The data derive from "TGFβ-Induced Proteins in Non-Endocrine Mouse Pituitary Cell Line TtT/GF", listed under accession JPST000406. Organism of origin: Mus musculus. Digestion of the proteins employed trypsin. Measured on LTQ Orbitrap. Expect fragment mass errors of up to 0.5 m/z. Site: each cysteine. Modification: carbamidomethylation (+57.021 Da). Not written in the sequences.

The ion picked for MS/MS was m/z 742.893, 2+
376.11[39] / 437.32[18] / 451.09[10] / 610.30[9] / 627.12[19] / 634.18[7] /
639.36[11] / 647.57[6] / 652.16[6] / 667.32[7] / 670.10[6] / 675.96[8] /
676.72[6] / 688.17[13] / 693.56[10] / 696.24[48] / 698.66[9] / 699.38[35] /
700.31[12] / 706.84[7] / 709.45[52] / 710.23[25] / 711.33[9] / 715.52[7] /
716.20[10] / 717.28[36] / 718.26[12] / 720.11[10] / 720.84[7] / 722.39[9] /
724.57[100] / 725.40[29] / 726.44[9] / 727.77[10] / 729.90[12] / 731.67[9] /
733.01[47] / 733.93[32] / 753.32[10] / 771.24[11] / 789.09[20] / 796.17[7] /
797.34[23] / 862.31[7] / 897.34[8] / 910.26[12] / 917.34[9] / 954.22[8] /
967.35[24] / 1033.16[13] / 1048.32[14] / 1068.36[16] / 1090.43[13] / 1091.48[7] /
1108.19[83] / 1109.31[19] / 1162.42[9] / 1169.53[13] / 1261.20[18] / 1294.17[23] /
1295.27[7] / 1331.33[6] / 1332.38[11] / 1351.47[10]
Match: DTVTTGLTGAMNVAK(+6.02)
Confidence: near certain, 99%
Modified residues: a heavy SILAC label on K15; Measured neutral mass: 1483.771 Da; Stretches of unproven order: D1-V3, V13-A14
Marked peaks:
376.11[39] "none" / 437.32[18] "y4+" / 451.09[10] "none" / 610.30[9] "none" / 627.12[19] "none" / 634.18[7] "none" /
639.36[11] "y6+" / 647.57[6] "none" / 652.16[6] "none" / 667.32[7] "none" / 670.10[6] "b7-H2O+" / 675.96[8] "none" /
676.72[6] "none" / 688.17[13] "b7+" / 693.56[10] "none" / 696.24[48] "y7+" / 698.66[9] "none" / 699.38[35] "none" /
700.31[12] "none" / 706.84[7] "none" / 709.45[52] "none" / 710.23[25] "none" / 711.33[9] "none" / 715.52[7] "none" /
716.20[10] "none" / 717.28[36] "none" / 718.26[12] "none" / 720.11[10] "none" / 720.84[7] "none" / 722.39[9] "none" /
724.57[100] "none" / 725.40[29] "none" / 726.44[9] "none" / 727.77[10] "none" / 729.90[12] "none" / 731.67[9] "none" /
733.01[47] "none" / 733.93[32] "none" / 753.32[10] "none" / 771.24[11] "b8-H2O+" / 789.09[20] "b8+" / 796.17[7] "none" /
797.34[23] "y8+" / 862.31[7] "none" / 897.34[8] "none" / 910.26[12] "y9+" / 917.34[9] "b10+" / 954.22[8] "none" /
967.35[24] "y10+" / 1033.16[13] "none" / 1048.32[14] "b11+" / 1068.36[16] "y11+" / 1090.43[13] "none" / 1091.48[7] "none" /
1108.19[83] "none" / 1109.31[19] "none" / 1162.42[9] "b12+" / 1169.53[13] "y12+" / 1261.20[18] "none" / 1294.17[23] "none" /
1295.27[7] "none" / 1331.33[6] "none" / 1332.38[11] "b14+" / 1351.47[10] "y14-H2O+"